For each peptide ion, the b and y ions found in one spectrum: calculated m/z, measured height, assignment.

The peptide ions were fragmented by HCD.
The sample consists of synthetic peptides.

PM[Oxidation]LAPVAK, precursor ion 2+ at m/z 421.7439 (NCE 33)
Ion at 147.113, int. 100 [y1+]
Ion at 218.150, int. 42 [y2+]
Ion at 245.095, int. 30 [b2+]
Ion at 358.180, int. 32 [b3+]
Ion at 414.271, int. 45 [y4+]
Ion at 429.217, int. 57 [b4+]
Ion at 485.308, int. 20 [y5+]
Ion at 526.269, int. 31 [b5+]
Ion at 598.392, int. 29 [y6+]
Ion at 625.338, int. 20 [b6+]
Ion at 745.428, int. 23 [y7+]

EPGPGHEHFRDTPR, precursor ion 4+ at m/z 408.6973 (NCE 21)
Ion at 322.677, int. 1 [y5++]
Ion at 353.177, int. 2 [y8+++]
Ion at 396.212, int. 3 [y6++]
Ion at 398.864, int. 5 [y9+++]
Ion at 417.871, int. 21 [y10+++]
Ion at 450.222, int. 15 [y11+++]
Ion at 464.741, int. 2 [y7++]
Ion at 469.229, int. 100 [y12+++]
Ion at 501.580, int. 3 [y13+++]
Ion at 529.262, int. 3 [y8++]
Ion at 597.792, int. 1 [y9++]
Ion at 626.302, int. 3 [y10++]

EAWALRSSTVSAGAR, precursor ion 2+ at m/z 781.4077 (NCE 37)
Ion at 175.119, int. 89 [y1+]
Ion at 201.087, int. 9 [b2+]
Ion at 387.166, int. 49 [b3+]
Ion at 458.203, int. 38 [b4+]
Ion at 461.247, int. 29 [y5+]
Ion at 552.810, int. 7 [y11++]
Ion at 560.315, int. 11 [y6+]
Ion at 588.328, int. 12 [y12++]
Ion at 661.363, int. 25 [y7+]
Ion at 681.368, int. 9 [y13++]
Ion at 716.886, int. 87 [y14++]
Ion at 727.389, int. 8 [b6+]
Ion at 748.395, int. 31 [y8+]
Ion at 835.427, int. 100 [y9+]
Ion at 1002.500, int. 20 [b9+]
Ion at 1101.569, int. 11 [b10+]
Ion at 1188.601, int. 8 [b11+]
Ion at 1259.638, int. 25 [b12+]
Ion at 1316.659, int. 10 [b13+]
Ion at 1387.696, int. 20 [b14+]

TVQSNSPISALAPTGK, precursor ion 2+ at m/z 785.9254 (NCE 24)
Ion at 147.113, int. 4 [y1+]
Ion at 201.123, int. 22 [b2+]
Ion at 204.134, int. 4 [y2+]
Ion at 305.182, int. 2 [y3+]
Ion at 329.182, int. 27 [b3+]
Ion at 402.235, int. 100 [y4+]
Ion at 416.214, int. 7 [b4+]
Ion at 473.272, int. 41 [y5+]
Ion at 477.785, int. 3 [y10++]
Ion at 530.257, int. 4 [b5+]
Ion at 586.356, int. 11 [y6+]
Ion at 617.289, int. 17 [b6+]
Ion at 657.393, int. 10 [y7+]
Ion at 685.867, int. 85 [y14++]
Ion at 714.342, int. 2 [b7+]
Ion at 735.402, int. 1 [y15++]
Ion at 744.425, int. 27 [y8+]
Ion at 827.426, int. 4 [b8+]
Ion at 857.509, int. 5 [y9+]
Ion at 954.562, int. 75 [y10+]
Ion at 985.495, int. 3 [b10+]
Ion at 1041.594, int. 37 [y11+]
Ion at 1098.579, int. 8 [b11+]
Ion at 1155.637, int. 22 [y12+]
Ion at 1169.616, int. 18 [b12+]
Ion at 1242.669, int. 55 [y13+]
Ion at 1367.717, int. 1 [b14+]
Ion at 1370.727, int. 17 [y14+]

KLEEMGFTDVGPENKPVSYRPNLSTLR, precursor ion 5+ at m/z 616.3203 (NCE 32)
Ion at 175.119, int. 11 [y1+]
Ion at 242.186, int. 2 [b2+]
Ion at 371.229, int. 4 [b3+]
Ion at 389.251, int. 1 [y3+]
Ion at 468.265, int. 6 [y12+++]
Ion at 478.785, int. 1 [y8++]
Ion at 500.271, int. 7 [b4+]
Ion at 548.978, int. 3 [y14+++]
Ion at 560.317, int. 2 [y9++]
Ion at 591.992, int. 4 [y15+++]
Ion at 603.833, int. 16 [y10++]
Ion at 624.343, int. 42 [y16+++]
Ion at 631.312, int. 7 [b5+]
Ion at 643.350, int. 94 [y17+++]
Ion at 653.367, int. 9 [y11++]
Ion at 676.373, int. 24 [y18+++]
Ion at 688.333, int. 25 [b6+]
Ion at 701.894, int. 100 [y12++]
Ion at 703.410, int. 7 [y6+]
Ion at 714.715, int. 21 [y19+++]
Ion at 748.397, int. 14 [y20+++]
Ion at 765.941, int. 9 [y13++]
Ion at 800.462, int. 4 [y7+]
Ion at 816.427, int. 2 [y22+++]
Ion at 822.963, int. 16 [y14++]
Ion at 835.402, int. 14 [b7+]
Ion at 838.403, int. 2 [b15++]
Ion at 887.484, int. 6 [y15++]
Ion at 936.010, int. 4 [y16++]
Ion at 964.521, int. 7 [y17++]
Ion at 1051.476, int. 16 [b9+]

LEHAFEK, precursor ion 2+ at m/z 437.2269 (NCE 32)
Ion at 147.113, int. 65 [y1+]
Ion at 243.134, int. 19 [b2+]
Ion at 276.155, int. 15 [y2+]
Ion at 316.164, int. 100 [y5++]
Ion at 380.193, int. 22 [b3+]
Ion at 380.685, int. 19 [y6++]
Ion at 423.224, int. 42 [y3+]
Ion at 451.230, int. 21 [b4+]
Ion at 494.261, int. 57 [y4+]
Ion at 598.298, int. 15 [b5+]
Ion at 631.320, int. 70 [y5+]
Ion at 727.341, int. 4 [b6+]
Ion at 760.362, int. 45 [y6+]

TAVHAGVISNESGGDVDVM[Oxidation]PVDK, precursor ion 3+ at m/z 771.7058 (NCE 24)
Ion at 147.113, int. 5 [y1+]
Ion at 173.092, int. 6 [b2+]
Ion at 262.140, int. 21 [y2+]
Ion at 272.160, int. 1 [b3+]
Ion at 352.686, int. 2 [y6++]
Ion at 375.219, int. 2 [b8++]
Ion at 409.219, int. 7 [b4+]
Ion at 418.735, int. 2 [b9++]
Ion at 458.261, int. 96 [y4+]
Ion at 459.734, int. 9 [y8++]
Ion at 475.756, int. 8 [b10++]
Ion at 480.257, int. 8 [b5+]
Ion at 517.247, int. 2 [y9++]
Ion at 537.278, int. 5 [b6+]
Ion at 540.278, int. 41 [b11++]
Ion at 545.758, int. 1 [y10++]
Ion at 574.269, int. 6 [y11++]
Ion at 583.794, int. 16 [b12++]
Ion at 605.296, int. 37 [y5+]
Ion at 612.304, int. 6 [b13++]
Ion at 617.785, int. 14 [y12++]
Ion at 636.346, int. 37 [b7+]
Ion at 640.815, int. 7 [b14++]
Ion at 682.306, int. 3 [y13++]
Ion at 698.329, int. 40 [b15++]
Ion at 704.365, int. 30 [y6+]
Ion at 747.863, int. 13 [b16++]
Ion at 749.430, int. 55 [b8+]
Ion at 782.843, int. 4 [y15++]
Ion at 805.376, int. 21 [b17++]
Ion at 819.392, int. 100 [y7+]
Ion at 836.462, int. 20 [b9+]
Ion at 839.385, int. 1 [y16++]
Ion at 854.910, int. 9 [b18++]
Ion at 918.460, int. 36 [y8+]
Ion at 928.428, int. 13 [b19++]
Ion at 950.505, int. 19 [b10+]
Ion at 1026.489, int. 4 [b21++]
Ion at 1033.487, int. 20 [y9+]
Ion at 1071.013, int. 1 [y21++]
Ion at 1079.548, int. 26 [b11+]
Ion at 1090.509, int. 27 [y10+]
Ion at 1147.530, int. 44 [y11+]
Ion at 1166.580, int. 11 [b12+]
Ion at 1223.601, int. 5 [b13+]
Ion at 1234.562, int. 30 [y12+]
Ion at 1280.623, int. 3 [b14+]
Ion at 1363.605, int. 3 [y13+]
Ion at 1395.650, int. 9 [b15+]
Ion at 1494.718, int. 3 [b16+]
Ion at 1564.680, int. 1 [y15+]
Ion at 1708.814, int. 1 [b18+]
Ion at 1855.849, int. 1 [b19+]

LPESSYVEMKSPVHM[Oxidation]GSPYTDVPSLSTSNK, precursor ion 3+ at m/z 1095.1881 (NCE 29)
Ion at 147.113, int. 9 [y1+]
Ion at 211.144, int. 21 [b2+]
Ion at 340.187, int. 20 [b3+]
Ion at 348.188, int. 14 [y3+]
Ion at 427.219, int. 10 [b4+]
Ion at 449.235, int. 13 [y4+]
Ion at 514.251, int. 15 [b5+]
Ion at 536.267, int. 20 [y5+]
Ion at 677.314, int. 16 [b6+]
Ion at 704.851, int. 10 [y13++]
Ion at 776.383, int. 17 [b7+]
Ion at 792.890, int. 16 [b14++]
Ion at 833.436, int. 100 [y8+]
Ion at 866.408, int. 22 [b15++]
Ion at 894.918, int. 10 [b16++]
Ion at 905.425, int. 19 [b8+]
Ion at 918.925, int. 20 [y17++]
Ion at 932.505, int. 28 [y9+]
Ion at 938.434, int. 45 [b17++]
Ion at 1047.532, int. 12 [y10+]
Ion at 1060.502, int. 22 [y20++]
Ion at 1068.492, int. 30 [b19++]
Ion at 1124.549, int. 11 [y21++]
Ion at 1148.579, int. 21 [y11+]
Ion at 1164.561, int. 16 [b10+]
Ion at 1176.530, int. 29 [b21++]
Ion at 1190.070, int. 19 [y22++]
Ion at 1226.064, int. 29 [b22++]
Ion at 1251.593, int. 16 [b11+]
Ion at 1254.591, int. 30 [y23++]
Ion at 1304.125, int. 24 [y24++]
Ion at 1311.643, int. 26 [y12+]
Ion at 1408.695, int. 63 [y13+]
Ion at 1537.210, int. 17 [y28++]
Ion at 1552.749, int. 23 [y15+]

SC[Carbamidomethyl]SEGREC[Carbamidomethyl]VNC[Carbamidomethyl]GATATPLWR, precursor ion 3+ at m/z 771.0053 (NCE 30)
Ion at 175.119, int. 15 [y1+]
Ion at 248.070, int. 30 [b2+]
Ion at 286.171, int. 7 [y4++]
Ion at 335.102, int. 5 [b3+]
Ion at 483.674, int. 4 [b8++]
Ion at 533.208, int. 4 [b9++]
Ion at 571.335, int. 57 [y4+]
Ion at 590.229, int. 8 [b10++]
Ion at 670.245, int. 13 [b11++]
Ion at 672.383, int. 41 [y5+]
Ion at 698.756, int. 7 [b12++]
Ion at 743.420, int. 58 [y6+]
Ion at 844.468, int. 100 [y7+]
Ion at 915.505, int. 24 [y8+]
Ion at 924.436, int. 16 [y16++]
Ion at 966.340, int. 14 [b8+]
Ion at 972.526, int. 59 [y9+]
Ion at 988.957, int. 7 [y17++]
Ion at 1032.473, int. 96 [y18++]
Ion at 1065.409, int. 26 [b9+]
Ion at 1132.557, int. 21 [y10+]
Ion at 1179.452, int. 31 [b10+]
Ion at 1246.600, int. 5 [y11+]

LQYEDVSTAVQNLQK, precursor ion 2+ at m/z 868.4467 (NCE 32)
Ion at 147.113, int. 15 [y1+]
Ion at 242.150, int. 100 [b2+]
Ion at 275.171, int. 12 [y2+]
Ion at 405.213, int. 13 [b3+]
Ion at 502.298, int. 25 [y4+]
Ion at 630.357, int. 26 [y5+]
Ion at 649.283, int. 11 [b5+]
Ion at 729.425, int. 18 [y6+]
Ion at 800.462, int. 24 [y7+]
Ion at 901.510, int. 17 [y8+]
Ion at 988.542, int. 59 [y9+]
Ion at 1087.611, int. 23 [y10+]
Ion at 1202.638, int. 18 [y11+]
Ion at 1331.680, int. 15 [y12+]
Ion at 1494.743, int. 34 [y13+]

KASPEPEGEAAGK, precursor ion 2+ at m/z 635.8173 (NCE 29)
Ion at 147.113, int. 20 [y1+]
Ion at 200.139, int. 26 [b2+]
Ion at 204.134, int. 36 [y2+]
Ion at 275.171, int. 12 [y3+]
Ion at 287.171, int. 36 [b3+]
Ion at 346.208, int. 22 [y4+]
Ion at 492.735, int. 16 [y10++]
Ion at 513.267, int. 23 [b5+]
Ion at 532.273, int. 12 [y6+]
Ion at 536.251, int. 40 [y11++]
Ion at 739.362, int. 4 [b7+]
Ion at 758.368, int. 85 [y8+]
Ion at 887.411, int. 12 [y9+]
Ion at 925.426, int. 14 [b9+]
Ion at 984.463, int. 100 [y10+]
Ion at 996.463, int. 14 [b10+]
Ion at 1067.500, int. 24 [b11+]
Ion at 1071.495, int. 66 [y11+]
Ion at 1124.522, int. 18 [b12+]
Ion at 1142.532, int. 48 [y12+]

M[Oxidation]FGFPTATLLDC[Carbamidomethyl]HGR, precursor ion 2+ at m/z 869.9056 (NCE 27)
Ion at 175.119, int. 2 [y1+]
Ion at 232.140, int. 1 [y2+]
Ion at 295.111, int. 8 [b2+]
Ion at 352.133, int. 9 [b3+]
Ion at 499.201, int. 5 [b4+]
Ion at 529.230, int. 3 [y4+]
Ion at 620.809, int. 6 [y11++]
Ion at 644.257, int. 1 [y5+]
Ion at 694.343, int. 1 [y12++]
Ion at 722.854, int. 2 [y13++]
Ion at 757.341, int. 3 [y6+]
Ion at 796.388, int. 1 [y14++]
Ion at 870.425, int. 100 [y7+]
Ion at 971.473, int. 4 [y8+]
Ion at 1042.510, int. 1 [y9+]
Ion at 1143.557, int. 1 [y10+]
Ion at 1240.610, int. 25 [y11+]
Ion at 1387.679, int. 2 [y12+]
Ion at 1444.700, int. 2 [y13+]

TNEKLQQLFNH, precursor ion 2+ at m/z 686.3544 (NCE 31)
Ion at 156.077, int. 100 [y1+]
Ion at 216.098, int. 28 [b2+]
Ion at 270.120, int. 33 [y2+]
Ion at 345.140, int. 22 [b3+]
Ion at 417.188, int. 19 [y3+]
Ion at 473.235, int. 11 [b4+]
Ion at 514.288, int. 18 [y8++]
Ion at 530.272, int. 15 [y4+]
Ion at 578.809, int. 14 [y9++]
Ion at 586.320, int. 19 [b5+]
Ion at 658.331, int. 18 [y5+]
Ion at 714.378, int. 10 [b6+]
Ion at 786.389, int. 13 [y6+]
Ion at 899.473, int. 40 [y7+]
Ion at 1027.568, int. 14 [y8+]